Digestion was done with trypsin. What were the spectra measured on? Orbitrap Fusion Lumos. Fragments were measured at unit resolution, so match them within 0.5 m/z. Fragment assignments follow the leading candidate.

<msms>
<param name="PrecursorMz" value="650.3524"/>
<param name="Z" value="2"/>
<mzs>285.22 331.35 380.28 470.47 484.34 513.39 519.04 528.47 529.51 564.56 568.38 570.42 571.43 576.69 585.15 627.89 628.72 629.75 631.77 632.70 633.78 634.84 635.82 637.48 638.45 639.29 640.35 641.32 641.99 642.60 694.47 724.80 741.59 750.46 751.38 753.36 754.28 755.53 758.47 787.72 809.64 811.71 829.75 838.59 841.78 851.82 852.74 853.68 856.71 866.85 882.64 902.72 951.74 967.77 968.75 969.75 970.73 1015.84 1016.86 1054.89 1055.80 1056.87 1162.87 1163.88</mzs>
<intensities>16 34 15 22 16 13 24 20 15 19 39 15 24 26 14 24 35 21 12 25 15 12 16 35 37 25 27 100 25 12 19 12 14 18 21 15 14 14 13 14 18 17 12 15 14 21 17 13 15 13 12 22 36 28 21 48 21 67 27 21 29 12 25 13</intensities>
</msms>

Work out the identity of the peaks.
331.35: y3
787.72: y7
902.72: y8
1015.84: y9
1162.87: y10
285.22: b2
513.39: b4
755.53: b6
856.71: b7
969.75: b8
528.47: y5-NH3
838.59: b7-H2O
951.74: b8-H2O
641.32: precursor-H2O++
970.73: b8 isotope
1016.86: y9 isotope
1163.88: y10 isotope

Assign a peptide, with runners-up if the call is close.
- HFIDEITIPSK (99%)

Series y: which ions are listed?
y3, y7, y8, y9 and y10.